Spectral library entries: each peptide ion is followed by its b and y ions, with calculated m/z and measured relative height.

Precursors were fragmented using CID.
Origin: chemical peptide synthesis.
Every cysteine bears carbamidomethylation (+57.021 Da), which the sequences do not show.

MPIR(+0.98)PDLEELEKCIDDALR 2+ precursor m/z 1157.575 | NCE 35
342.185 <6> [b3]; 359.240 <22> [y3]; 474.267 <58> [y4]; 499.270 <5> [b4]; 541.763 <1> [b9^2];
589.294 <10> [y5]; 596.323 <2> [b5]; 702.378 <3> [y6]; 711.349 <3> [b6]; 802.403 <8> [y13^2];
859.917 <7> [y14^2]; 862.409 <30> [y7]; 863.431 <15> [b14^2]; 908.443 <100> [y15^2]; 920.945 <3> [b15^2];
953.476 <1> [b8]; 978.458 <21> [b16^2]; 986.986 <20> [y16^2]; 990.504 <24> [y8]; 1043.528 <31> [y17^2];
1092.054 <8> [y18^2]; 1119.546 <31> [y9]; 1232.630 <17> [y10]; 1324.645 <2> [b11]; 1361.673 <19> [y11];
1452.740 <3> [b12]; 1490.716 <10> [y12]; 1603.800 <27> [y13]; 1725.855 <3> [b14]; 1815.879 <80> [y15];
1840.882 <6> [b15]; 1955.909 <9> [b16]; 1972.964 <2> [y16]

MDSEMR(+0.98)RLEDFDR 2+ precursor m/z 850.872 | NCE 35
290.146 <3> [y2]; 437.214 <87> [y3]; 552.241 <29> [y4]; 554.281 <1> [y8^2]; 619.801 <33> [y9^2];
632.768 <3> [b10^2]; 681.284 <3> [y5]; 706.303 <93> [b11^2]; 727.838 <100> [y11^2]; 763.816 <5> [b12^2];
785.352 <6> [y12^2]; 794.368 <37> [y6]; 950.469 <2> [y7]; 1149.503 <18> [b9]; 1264.530 <66> [b10];
1411.598 <7> [b11]; 1526.625 <22> [b12]

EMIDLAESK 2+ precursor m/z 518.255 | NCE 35
234.145 <26> [y2]; 261.090 <6> [b2]; 363.187 <50> [y3]; 374.174 <3> [b3]; 388.213 <32> [y7^2];
434.225 <100> [y4]; 489.201 <3> [b4]; 547.309 <28> [y5]; 602.285 <2> [b5]; 662.336 <58> [y6];
673.323 <1> [b6]; 775.420 <23> [y7]; 802.365 <3> [b7]; 889.397 <3> [b8]; 906.460 <2> [y8]

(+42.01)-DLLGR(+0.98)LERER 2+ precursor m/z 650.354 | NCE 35
271.129 <3> [b2]; 304.162 <2> [y2]; 384.213 <3> [b3]; 441.234 <3> [b4]; 458.752 <2> [y7^2];
460.263 <8> [y3]; 515.294 <5> [y8^2]; 563.299 <29> [b9^2]; 571.836 <100> [y9^2]; 589.305 <1> [y4];
598.320 <3> [b5]; 702.389 <3> [y5]; 711.404 <1> [b6]; 996.547 <2> [b8]; 1125.590 <6> [b9]

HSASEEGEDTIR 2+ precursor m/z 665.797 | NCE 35
225.098 <28> [b2]; 288.203 <2> [y2]; 296.135 <5> [b3]; 321.130 <1> [b6^2]; 345.674 <3> [y6^2];
349.641 <5> [b7^2]; 383.167 <9> [b4]; 389.251 <46> [y3]; 471.675 <2> [b9^2]; 474.717 <11> [y8^2];
504.278 <26> [y4]; 512.210 <17> [b5]; 518.233 <4> [y9^2]; 522.199 <6> [b10^2]; 578.741 <4> [b11^2];
597.268 <6> [y11^2]; 633.320 <39> [y5]; 641.253 <40> [b6]; 690.342 <46> [y6]; 698.274 <6> [b7];
819.384 <37> [y7]; 827.317 <17> [b8]; 942.344 <40> [b9]; 948.427 <26> [y8]; 1035.459 <54> [y9];
1043.391 <2> [b10]; 1106.496 <100> [y10]; 1156.475 <6> [b11]; 1193.528 <53> [y11]